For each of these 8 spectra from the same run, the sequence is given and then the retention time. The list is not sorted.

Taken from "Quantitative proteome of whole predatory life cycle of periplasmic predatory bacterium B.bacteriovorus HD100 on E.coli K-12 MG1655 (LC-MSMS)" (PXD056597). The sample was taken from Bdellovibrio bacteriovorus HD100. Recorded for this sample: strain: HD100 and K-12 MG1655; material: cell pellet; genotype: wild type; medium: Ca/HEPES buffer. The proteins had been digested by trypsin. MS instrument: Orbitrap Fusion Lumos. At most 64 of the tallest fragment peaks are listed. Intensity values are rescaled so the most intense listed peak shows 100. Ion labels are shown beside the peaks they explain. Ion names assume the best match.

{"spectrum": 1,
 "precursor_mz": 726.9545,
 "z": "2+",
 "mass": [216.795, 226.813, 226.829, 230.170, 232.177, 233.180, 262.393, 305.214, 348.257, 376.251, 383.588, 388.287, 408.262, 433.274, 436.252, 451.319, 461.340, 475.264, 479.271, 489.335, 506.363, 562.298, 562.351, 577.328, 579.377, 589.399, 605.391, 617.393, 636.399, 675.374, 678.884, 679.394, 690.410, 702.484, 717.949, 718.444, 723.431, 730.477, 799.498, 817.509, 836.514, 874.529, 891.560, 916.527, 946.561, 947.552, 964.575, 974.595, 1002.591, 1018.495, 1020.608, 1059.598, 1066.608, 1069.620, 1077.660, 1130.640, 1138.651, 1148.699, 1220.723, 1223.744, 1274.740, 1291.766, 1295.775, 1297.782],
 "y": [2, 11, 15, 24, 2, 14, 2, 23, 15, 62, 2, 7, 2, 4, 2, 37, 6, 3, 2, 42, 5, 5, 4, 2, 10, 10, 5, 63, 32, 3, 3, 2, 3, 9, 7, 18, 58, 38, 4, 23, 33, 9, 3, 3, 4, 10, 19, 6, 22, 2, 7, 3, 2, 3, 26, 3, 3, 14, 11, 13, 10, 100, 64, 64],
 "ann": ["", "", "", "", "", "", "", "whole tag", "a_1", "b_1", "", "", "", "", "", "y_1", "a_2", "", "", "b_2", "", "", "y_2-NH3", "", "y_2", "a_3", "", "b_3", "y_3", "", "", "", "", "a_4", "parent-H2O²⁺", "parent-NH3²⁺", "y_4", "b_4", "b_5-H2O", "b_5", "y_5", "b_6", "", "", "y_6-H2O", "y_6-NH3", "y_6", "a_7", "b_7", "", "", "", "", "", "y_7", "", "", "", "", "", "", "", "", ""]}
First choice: (tmtpro)-ALQLSGQK(tmtpro) (99%)
Recorded at 55.4 min

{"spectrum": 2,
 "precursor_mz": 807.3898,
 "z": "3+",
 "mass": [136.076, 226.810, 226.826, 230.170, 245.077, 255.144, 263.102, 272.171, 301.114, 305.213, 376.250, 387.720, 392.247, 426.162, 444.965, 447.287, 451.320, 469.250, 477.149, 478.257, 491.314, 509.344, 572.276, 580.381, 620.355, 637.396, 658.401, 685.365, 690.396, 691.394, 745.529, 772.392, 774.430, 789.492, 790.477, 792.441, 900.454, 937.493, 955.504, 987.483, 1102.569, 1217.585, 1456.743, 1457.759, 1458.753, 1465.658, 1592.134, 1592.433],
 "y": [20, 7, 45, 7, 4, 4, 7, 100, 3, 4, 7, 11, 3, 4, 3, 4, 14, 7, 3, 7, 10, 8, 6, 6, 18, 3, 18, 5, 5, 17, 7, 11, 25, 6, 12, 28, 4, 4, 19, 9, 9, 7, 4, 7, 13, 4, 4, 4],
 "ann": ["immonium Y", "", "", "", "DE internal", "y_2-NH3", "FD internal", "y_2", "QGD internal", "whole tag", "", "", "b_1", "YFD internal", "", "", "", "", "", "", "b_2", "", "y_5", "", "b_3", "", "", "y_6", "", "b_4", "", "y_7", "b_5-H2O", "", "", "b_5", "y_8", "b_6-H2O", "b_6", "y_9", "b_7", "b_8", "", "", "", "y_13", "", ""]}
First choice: (tmtpro)-SVEATYFDESSQSIQGDPR (99%)
Recorded at 61.1 min

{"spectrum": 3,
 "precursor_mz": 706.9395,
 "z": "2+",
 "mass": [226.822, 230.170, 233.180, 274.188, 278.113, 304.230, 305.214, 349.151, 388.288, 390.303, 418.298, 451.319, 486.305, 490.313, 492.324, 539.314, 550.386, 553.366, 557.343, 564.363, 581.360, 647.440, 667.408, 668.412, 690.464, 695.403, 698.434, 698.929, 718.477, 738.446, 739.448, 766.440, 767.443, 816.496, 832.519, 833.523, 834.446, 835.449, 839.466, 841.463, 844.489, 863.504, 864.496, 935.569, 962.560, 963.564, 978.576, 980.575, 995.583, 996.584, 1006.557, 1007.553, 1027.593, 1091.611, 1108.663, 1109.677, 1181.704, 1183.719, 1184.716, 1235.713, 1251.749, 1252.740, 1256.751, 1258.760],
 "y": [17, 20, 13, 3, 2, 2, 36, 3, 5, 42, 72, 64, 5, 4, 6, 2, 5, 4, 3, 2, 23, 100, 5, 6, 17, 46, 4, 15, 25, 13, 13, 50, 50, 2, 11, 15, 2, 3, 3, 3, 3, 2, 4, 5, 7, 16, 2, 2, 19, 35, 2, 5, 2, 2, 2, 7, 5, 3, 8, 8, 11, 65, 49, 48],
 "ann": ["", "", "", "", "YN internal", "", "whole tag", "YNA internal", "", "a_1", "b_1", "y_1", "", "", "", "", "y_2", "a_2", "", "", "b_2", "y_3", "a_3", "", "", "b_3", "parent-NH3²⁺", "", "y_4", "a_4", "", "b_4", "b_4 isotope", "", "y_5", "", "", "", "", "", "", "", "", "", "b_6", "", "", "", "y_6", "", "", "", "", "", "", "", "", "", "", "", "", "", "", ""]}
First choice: (tmtpro)-IYNAPVK(tmtpro) (99%)
Recorded at 56.5 min

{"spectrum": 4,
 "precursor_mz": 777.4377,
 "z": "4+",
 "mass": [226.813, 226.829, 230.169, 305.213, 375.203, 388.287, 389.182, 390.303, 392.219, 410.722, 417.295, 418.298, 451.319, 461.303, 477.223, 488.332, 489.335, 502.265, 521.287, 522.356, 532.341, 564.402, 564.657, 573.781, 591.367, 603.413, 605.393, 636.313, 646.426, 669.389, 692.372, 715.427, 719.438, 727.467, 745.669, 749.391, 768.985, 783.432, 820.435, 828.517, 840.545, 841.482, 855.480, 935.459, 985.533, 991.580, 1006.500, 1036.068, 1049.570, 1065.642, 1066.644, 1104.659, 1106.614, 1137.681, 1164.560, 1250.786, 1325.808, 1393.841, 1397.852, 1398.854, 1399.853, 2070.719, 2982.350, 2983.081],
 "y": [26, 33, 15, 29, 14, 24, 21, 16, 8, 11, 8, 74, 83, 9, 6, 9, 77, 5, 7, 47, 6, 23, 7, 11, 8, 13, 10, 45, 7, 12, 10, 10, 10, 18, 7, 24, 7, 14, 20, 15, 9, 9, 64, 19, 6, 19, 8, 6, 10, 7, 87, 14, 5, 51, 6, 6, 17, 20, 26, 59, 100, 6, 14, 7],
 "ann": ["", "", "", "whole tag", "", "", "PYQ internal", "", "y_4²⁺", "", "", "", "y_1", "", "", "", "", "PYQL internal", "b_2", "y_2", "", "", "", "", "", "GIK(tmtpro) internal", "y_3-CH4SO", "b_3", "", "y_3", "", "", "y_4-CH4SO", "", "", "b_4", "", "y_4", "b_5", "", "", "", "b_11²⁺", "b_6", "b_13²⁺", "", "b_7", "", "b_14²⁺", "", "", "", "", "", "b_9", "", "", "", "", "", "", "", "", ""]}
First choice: (tmtpro)-SEDIADATGIK(tmtpro)PYQLLNM(ox)AK(tmtpro) (99%)
Another precursor seems to contribute: (tmtpro)-IAPELYLK(tmtpro) [z=2] - b_2 = 489.335, y_2 = 564.402, b_4 = 715.427, y_3 = 727.467, b_5 = 828.517, y_4 = 840.545, b_6 = 991.580, y_6 = 1066.644, b_7 = 1104.659, y_7 = 1137.681
Recorded at 80.3 min

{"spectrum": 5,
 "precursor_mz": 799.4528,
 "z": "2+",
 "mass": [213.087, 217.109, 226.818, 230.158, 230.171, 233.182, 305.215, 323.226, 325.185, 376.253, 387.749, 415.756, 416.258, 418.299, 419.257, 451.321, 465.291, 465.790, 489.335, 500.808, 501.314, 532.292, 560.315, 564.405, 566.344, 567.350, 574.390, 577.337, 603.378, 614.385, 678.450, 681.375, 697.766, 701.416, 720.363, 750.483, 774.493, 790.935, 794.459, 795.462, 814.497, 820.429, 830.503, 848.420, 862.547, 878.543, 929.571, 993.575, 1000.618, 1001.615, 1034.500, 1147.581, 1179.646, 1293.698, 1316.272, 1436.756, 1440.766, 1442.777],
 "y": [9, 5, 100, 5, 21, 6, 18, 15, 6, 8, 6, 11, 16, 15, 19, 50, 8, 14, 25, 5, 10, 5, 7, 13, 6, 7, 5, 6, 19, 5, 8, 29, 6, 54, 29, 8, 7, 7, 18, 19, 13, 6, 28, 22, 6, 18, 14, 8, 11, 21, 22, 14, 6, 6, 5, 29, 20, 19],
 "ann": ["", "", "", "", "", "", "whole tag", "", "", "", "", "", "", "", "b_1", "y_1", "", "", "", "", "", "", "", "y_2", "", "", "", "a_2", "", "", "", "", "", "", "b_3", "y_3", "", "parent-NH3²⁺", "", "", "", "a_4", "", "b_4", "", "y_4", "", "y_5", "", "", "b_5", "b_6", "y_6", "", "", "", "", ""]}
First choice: (tmtpro)-NWDQWIK(tmtpro) (99%)
Recorded at 79.0 min

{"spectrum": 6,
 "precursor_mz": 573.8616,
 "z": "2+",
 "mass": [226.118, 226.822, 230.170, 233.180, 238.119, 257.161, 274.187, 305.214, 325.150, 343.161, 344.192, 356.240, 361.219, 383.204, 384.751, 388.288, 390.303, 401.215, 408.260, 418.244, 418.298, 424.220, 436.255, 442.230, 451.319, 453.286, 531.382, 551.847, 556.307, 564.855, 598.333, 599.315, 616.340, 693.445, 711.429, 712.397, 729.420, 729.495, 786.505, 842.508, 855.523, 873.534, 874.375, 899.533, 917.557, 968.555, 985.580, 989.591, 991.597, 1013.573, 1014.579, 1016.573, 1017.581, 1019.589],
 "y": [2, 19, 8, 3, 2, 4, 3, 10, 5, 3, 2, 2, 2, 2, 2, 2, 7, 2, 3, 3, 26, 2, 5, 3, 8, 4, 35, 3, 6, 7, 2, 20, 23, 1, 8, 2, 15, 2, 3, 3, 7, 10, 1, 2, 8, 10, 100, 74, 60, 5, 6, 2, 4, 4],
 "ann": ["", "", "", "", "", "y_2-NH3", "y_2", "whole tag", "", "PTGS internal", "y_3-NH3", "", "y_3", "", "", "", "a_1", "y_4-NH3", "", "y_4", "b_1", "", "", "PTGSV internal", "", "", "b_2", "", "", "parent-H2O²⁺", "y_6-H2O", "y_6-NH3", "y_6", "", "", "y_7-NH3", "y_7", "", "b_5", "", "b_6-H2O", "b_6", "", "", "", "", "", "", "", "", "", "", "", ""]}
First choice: (tmtpro)-LLPTGSVR (99%)
Recorded at 59.2 min

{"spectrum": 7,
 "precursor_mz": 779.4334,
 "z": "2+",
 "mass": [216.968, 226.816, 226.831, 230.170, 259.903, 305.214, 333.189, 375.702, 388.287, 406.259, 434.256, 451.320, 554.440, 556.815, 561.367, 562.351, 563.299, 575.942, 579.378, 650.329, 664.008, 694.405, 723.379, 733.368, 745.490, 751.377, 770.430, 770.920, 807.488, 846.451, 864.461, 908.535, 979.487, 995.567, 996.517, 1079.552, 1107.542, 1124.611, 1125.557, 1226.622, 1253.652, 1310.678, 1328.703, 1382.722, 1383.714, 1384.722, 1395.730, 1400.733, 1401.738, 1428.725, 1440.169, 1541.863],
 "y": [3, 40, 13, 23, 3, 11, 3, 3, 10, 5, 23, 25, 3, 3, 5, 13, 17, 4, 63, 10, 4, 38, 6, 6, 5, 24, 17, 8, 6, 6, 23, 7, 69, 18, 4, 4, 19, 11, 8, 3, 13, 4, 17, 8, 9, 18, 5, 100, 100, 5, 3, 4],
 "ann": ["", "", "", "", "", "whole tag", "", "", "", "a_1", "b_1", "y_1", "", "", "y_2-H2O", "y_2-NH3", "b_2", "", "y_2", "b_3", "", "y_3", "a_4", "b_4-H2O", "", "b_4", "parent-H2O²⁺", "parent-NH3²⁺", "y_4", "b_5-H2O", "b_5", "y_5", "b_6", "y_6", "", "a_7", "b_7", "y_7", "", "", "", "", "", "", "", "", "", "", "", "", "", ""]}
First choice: (tmtpro)-EESTIDQK(tmtpro) (99%)
Recorded at 41.5 min

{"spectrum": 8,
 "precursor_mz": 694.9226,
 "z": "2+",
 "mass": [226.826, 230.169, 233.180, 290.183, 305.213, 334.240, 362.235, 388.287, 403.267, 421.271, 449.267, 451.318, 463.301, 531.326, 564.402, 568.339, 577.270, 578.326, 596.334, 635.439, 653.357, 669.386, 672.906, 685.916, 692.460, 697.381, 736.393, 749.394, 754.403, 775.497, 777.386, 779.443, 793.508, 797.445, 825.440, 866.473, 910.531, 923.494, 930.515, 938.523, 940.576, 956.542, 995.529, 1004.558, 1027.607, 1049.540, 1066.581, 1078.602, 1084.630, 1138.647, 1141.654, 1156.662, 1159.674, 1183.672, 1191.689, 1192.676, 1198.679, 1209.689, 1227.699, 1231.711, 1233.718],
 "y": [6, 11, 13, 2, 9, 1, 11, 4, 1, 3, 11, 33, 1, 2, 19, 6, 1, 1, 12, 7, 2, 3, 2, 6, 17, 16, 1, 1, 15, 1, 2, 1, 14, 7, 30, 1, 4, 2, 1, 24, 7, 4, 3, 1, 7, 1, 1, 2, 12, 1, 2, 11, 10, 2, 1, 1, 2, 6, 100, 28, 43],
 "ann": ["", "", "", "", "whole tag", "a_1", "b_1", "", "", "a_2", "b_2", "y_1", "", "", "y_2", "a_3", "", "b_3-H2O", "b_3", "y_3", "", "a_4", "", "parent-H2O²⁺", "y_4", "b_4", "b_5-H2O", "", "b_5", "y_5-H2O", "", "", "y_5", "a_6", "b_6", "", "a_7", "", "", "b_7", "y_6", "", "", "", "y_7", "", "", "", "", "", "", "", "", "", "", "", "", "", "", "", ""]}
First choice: (tmtpro)-GSFTGALK(tmtpro) (99%)
Recorded at 60.0 min